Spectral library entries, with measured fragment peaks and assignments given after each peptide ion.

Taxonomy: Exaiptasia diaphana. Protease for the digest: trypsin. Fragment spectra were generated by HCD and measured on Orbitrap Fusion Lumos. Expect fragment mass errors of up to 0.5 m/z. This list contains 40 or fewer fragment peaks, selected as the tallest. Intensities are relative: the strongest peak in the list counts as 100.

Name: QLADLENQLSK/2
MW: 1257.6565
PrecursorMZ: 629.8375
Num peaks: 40
120.10 30
129.09 49 y1-H2O
130.09 26
136.01 17
141.02 15
147.05 20 y1
157.07 16
159.01 24
169.04 16
185.12 19
186.08 47
187.10 17
197.08 34
214.11 50 a2
217.12 34
224.11 16 b2-H2O
234.12 21 y2
242.10 21 b2
245.10 24
284.10 19
401.74 25
411.14 23 b4-NH3
523.59 16
589.26 21 y5
596.17 17
615.19 16
620.09 17
620.92 100 parent-H2O++
718.24 35 y6
719.30 21 y6 isotope
802.29 77
831.34 26 y7
874.35 23
875.37 24
913.35 18
946.34 28 y8
947.35 17 y8 isotope
1017.39 65 y9
1018.41 26 y9 isotope
1046.43 49
Conf.: 99%

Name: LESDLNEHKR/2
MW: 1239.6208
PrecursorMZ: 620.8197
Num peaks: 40
129.09 35
175.10 27 y1
215.12 58 a2
243.07 36 b2
440.16 23 y3
490.53 26
499.74 65 y8++
500.53 33
503.99 23
524.82 25
525.65 20
532.74 26
541.34 21
542.38 21
543.37 22
544.43 25
545.43 25
547.02 28
554.23 25
555.31 35
556.45 23
559.17 22
560.48 22
564.26 70 y9++
568.87 32
573.53 21
579.34 22
589.32 24
590.37 26
599.25 21
602.52 26
603.41 46
611.51 32 parent-H2O++
612.27 71
683.29 29 y5
731.33 31
796.33 32 y6
911.35 26 y7
998.39 100 y8
999.43 46 y8 isotope
Conf.: 99%

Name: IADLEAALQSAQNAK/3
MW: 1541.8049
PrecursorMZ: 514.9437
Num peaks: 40
120.06 19
129.13 21
143.11 19
157.12 24 a2
159.10 24
185.11 27 b2
201.12 26
300.17 22 b3
314.16 17 y3-H2O
332.11 22 y3
364.77 34 y7-H2O++
385.18 19 a4
429.20 21
442.14 17 y4-H2O
443.13 17 y4-NH3
460.23 16 y4
494.21 25
497.13 22
498.15 16
500.21 32
531.20 25 y5
565.21 50
566.22 16
571.18 37
572.19 16
613.19 33 b6
618.24 100 y6
619.24 38 y6 isotope
678.33 20
684.28 44 b7
685.28 16 b7 isotope
728.28 17 y7-H2O
729.23 55
730.24 22
746.26 53 y7
747.25 24 y7 isotope
751.24 26
843.37 15
859.33 21 y8
864.33 22
Conf.: 99%